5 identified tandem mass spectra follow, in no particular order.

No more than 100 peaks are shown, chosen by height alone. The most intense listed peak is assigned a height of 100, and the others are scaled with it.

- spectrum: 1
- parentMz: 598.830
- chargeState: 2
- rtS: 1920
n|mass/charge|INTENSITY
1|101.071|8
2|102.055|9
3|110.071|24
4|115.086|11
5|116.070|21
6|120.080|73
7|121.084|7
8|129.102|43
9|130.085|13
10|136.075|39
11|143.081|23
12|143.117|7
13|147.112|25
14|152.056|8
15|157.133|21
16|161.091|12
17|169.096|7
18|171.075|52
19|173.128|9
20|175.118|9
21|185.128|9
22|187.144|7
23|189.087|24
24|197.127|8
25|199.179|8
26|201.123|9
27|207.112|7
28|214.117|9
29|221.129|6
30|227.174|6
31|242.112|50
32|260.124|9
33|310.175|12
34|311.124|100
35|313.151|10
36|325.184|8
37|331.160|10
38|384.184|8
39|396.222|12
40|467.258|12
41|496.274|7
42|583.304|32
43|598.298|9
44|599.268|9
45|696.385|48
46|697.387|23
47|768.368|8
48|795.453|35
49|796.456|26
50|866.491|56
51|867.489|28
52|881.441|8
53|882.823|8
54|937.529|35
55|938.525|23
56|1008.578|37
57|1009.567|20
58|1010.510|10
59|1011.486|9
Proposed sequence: STAAAVLSSVYK
Est. probability: 99%
Could also be: n/a
Mods: none
Calculated monoisotopic mass: 1195.6449 Da
Explained intensity: 61%
Protein: Adenine DNA glycosylase (VC_0452, Q9KUR3)
Labelled peaks:
147.11  y1+
310.18  y2+
496.27  y4+
583.30  y5+
696.39  y6+
795.45  y7+
866.49  y8+
937.53  y9+
1008.58  y10+
189.09  b2+
260.12  b3+
331.16  b4+
129.10  y1-H2O+
130.09  y1-NH3+
171.08  b2-H2O+
242.11  b3-H2O+
313.15  b4-H2O+
384.18  b5-H2O+
161.09  a2+
115.09  internal AA-CO
143.08  internal AA
173.13  internal LS-CO
201.12  internal LS
214.12  internal AAA
136.08  imm. Y
697.39  y6+ isotope
796.46  y7+ isotope
867.49  y8+ isotope
938.53  y9+ isotope

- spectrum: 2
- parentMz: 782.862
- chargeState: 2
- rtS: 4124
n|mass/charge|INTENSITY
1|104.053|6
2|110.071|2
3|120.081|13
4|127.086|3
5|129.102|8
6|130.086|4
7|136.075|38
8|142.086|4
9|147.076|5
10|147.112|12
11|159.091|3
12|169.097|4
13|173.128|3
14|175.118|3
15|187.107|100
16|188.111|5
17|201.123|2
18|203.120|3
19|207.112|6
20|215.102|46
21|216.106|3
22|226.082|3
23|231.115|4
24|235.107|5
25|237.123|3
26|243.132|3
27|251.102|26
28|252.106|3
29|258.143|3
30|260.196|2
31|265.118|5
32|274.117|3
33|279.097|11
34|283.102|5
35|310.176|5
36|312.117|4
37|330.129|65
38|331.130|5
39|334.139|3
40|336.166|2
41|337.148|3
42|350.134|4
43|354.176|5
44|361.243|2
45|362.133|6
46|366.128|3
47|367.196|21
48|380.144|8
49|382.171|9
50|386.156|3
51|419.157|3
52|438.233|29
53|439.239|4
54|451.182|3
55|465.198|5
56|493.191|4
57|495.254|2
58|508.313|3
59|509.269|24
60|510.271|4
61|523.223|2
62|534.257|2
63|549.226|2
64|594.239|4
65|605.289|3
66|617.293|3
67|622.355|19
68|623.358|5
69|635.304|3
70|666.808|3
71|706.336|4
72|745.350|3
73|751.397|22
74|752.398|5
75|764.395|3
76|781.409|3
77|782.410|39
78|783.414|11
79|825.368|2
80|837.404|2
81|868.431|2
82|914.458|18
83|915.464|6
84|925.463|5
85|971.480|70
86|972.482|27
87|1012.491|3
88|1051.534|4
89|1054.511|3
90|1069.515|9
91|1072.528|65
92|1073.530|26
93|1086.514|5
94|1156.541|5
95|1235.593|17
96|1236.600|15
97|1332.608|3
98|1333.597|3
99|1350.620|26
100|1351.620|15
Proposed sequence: DVDYTGYELAAGYK
Est. probability: 99%
Could also be: n/a
Mods: none
Calculated monoisotopic mass: 1563.7093 Da
Explained intensity: 77%
Protein: Outer membrane protein U (ompU, P0C6Q6)
Labelled peaks:
147.11  y1+
310.18  y2+
367.20  y3+
438.23  y4+
509.27  y5+
622.36  y6+
751.40  y7+
914.46  y8+
971.48  y9+
1072.53  y10+
1235.59  y11+
1350.62  y12+
215.10  b2+
330.13  b3+
493.19  b4+
594.24  b5+
129.10  y1-H2O+
130.09  y1-NH3+
1054.51  y10-H2O+
1332.61  y12-H2O+
666.81  y12-H2O++
312.12  b3-H2O+
187.11  a2+
465.20  a4+
237.12  internal YT-CO
243.13  internal EL
251.10  internal DY-CO
265.12  internal YT
279.10  internal DY
350.13  internal GYE
362.13  internal DYT-H2O
380.14  internal DYT
451.18  internal TGYE
136.08  imm. Y
188.11  a2+ isotope
216.11  b2+ isotope
252.11  internal DY-CO isotope
331.13  b3+ isotope
439.24  y4+ isotope
510.27  y5+ isotope
623.36  y6+ isotope
752.40  y7+ isotope
915.46  y8+ isotope
972.48  y9+ isotope
1073.53  y10+ isotope
1236.60  y11+ isotope
1351.62  y12+ isotope

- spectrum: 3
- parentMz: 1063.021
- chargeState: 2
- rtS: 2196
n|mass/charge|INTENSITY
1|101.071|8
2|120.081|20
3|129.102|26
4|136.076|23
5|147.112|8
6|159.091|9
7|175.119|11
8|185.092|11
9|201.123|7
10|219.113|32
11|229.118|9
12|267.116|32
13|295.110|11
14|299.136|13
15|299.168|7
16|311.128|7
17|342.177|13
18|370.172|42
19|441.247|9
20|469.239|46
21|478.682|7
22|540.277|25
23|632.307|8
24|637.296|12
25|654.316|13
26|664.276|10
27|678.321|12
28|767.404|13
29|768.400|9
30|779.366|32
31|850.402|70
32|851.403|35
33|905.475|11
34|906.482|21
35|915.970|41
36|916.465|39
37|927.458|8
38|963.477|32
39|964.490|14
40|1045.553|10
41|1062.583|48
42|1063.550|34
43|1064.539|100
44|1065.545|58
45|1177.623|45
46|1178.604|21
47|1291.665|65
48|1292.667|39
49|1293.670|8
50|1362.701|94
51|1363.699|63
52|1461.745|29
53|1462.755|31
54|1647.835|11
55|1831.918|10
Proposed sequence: YMPSGGAVANITIATSETWR
Est. probability: 99%
Could also be: n/a
Mods: none
Calculated monoisotopic mass: 2124.0310 Da
Explained intensity: 55%
Protein: Single-stranded DNA-binding protein (ssb, Q9KUW2)
Labelled peaks:
175.12  y1+
678.32  y5+
779.37  y6+
850.40  y7+
963.48  y8+
1177.62  y10+
1291.67  y11+
1362.70  y12+
915.97  y18++
295.11  b2+
664.28  b7+
267.12  a2+
185.09  internal PS
299.14  internal PSGG
370.17  internal PSGGA
469.24  internal PSGGAV
136.08  imm. Y
159.09  imm. W
851.40  y7+ isotope
916.47  y18++ isotope
1292.67  y11+ isotope
1293.67  y11+ 2nd isotope
1363.70  y12+ isotope

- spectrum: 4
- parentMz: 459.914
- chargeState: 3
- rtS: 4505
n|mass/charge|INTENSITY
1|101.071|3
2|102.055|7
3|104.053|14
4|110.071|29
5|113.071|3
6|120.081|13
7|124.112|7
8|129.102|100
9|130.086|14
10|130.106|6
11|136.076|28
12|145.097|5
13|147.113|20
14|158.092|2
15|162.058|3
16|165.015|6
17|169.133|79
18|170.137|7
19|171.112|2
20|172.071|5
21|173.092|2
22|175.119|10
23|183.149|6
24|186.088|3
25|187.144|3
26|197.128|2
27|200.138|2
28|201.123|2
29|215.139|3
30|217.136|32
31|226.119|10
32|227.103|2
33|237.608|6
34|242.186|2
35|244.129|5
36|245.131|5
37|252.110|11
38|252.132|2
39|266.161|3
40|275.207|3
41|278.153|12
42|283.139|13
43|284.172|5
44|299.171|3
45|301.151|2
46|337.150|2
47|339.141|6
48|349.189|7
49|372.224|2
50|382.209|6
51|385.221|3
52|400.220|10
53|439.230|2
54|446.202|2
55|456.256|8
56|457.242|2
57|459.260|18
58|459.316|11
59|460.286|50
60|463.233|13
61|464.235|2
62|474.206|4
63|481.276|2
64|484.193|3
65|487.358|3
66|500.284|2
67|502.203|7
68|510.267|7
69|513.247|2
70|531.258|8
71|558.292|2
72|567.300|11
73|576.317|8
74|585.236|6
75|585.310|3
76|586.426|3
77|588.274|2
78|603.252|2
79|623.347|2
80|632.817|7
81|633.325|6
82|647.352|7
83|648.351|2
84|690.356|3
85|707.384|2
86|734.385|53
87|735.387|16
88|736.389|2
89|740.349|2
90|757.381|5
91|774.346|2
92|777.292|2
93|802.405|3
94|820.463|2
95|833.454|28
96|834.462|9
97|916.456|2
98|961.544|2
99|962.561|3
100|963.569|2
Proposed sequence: LMGDKVSAINAMK
Est. probability: 99%
Could also be: n/a
Mods: none
Calculated monoisotopic mass: 1376.7156 Da
Explained intensity: 44%
Protein: Biotin carboxylase (VC_0295, Q9KV62)
Labelled peaks:
147.11  y1+
278.15  y2+
349.19  y3+
463.23  y4+
576.32  y5+
647.35  y6+
734.39  y7+
833.45  y8+
961.54  y9+
481.28  y9++
567.30  y11++
632.82  y12++
802.41  b8+
129.10  y1-H2O+
130.09  y1-NH3+
446.20  y4-NH3+
558.29  y11-H2O++
217.14  a2+
299.17  internal AIN
301.15  internal GDK
400.22  internal GDKV
104.05  imm. M
130.11  y1-H2O+ isotope
464.24  y4+ isotope
648.35  y6+ isotope
735.39  y7+ isotope
736.39  y7+ 2nd isotope
834.46  y8+ isotope

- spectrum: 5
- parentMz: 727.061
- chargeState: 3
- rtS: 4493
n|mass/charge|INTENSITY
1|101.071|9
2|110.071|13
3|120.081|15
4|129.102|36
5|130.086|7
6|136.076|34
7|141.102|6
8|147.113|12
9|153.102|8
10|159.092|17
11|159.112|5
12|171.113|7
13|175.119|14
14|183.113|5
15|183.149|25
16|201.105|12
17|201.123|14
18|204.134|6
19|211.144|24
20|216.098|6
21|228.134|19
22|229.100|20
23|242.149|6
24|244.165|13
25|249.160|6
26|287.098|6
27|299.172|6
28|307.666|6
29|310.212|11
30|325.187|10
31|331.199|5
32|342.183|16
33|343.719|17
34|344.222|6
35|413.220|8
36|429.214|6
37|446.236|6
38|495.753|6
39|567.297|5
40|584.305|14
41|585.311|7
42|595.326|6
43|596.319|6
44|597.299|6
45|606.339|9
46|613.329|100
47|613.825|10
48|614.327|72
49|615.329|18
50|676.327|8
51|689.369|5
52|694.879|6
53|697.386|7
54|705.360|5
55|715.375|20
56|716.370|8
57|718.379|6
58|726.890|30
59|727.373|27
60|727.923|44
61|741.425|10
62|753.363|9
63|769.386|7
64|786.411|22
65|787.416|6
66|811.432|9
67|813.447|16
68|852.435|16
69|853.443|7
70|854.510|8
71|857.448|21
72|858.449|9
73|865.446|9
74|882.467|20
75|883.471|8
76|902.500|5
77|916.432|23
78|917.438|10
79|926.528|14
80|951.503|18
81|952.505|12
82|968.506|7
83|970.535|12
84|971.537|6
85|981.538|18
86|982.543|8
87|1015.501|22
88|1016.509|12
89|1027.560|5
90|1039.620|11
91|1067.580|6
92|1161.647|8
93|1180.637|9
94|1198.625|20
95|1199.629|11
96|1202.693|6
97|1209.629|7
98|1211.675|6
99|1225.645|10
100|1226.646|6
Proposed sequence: LGGADAVLNAVPMLAATPAGQNK
Est. probability: 99%
Could also be: n/a
Mods: none
Calculated monoisotopic mass: 2178.1467 Da
Explained intensity: 30%
Protein: Hemin ABC transporter, periplasmic hemin-binding protein HutB (VC_A0913, Q9KL36)
Labelled peaks:
147.11  y1+
446.24  y4+
307.67  y6++
715.38  y7+
786.41  y8+
857.45  y9+
970.54  y10+
1198.63  y12+
171.11  b2+
228.13  b3+
299.17  b4+
584.31  b7+
697.39  b8+
811.43  b9+
882.47  b10+
981.54  b11+
1209.63  b13+
129.10  y1-H2O+
130.09  y1-NH3+
429.21  y4-NH3+
597.30  y6-NH3+
769.39  y8-NH3+
153.10  b2-H2O+
865.45  b10-NH3+
342.18  internal PML
413.22  internal PMLA
585.31  internal PMLAAT
101.07  imm. Q
787.42  y8+ isotope
858.45  y9+ isotope
883.47  b10+ isotope
971.54  y10+ isotope
982.54  b11+ isotope
1199.63  y12+ isotope

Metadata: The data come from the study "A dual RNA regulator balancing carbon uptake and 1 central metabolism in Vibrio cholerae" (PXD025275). Sample source (organism): Vibrio cholerae O1 biovar El Tor str. N16961. Recorded for this sample: material: cell lysate immunoprecipitate; genotype: wild type with empty vector control; treatment: anti-FLAG pull-down; medium: LB; time: mid-log phase. The digesting enzyme was trypsin. Run on Q Exactive Plus, fragmented with HCD.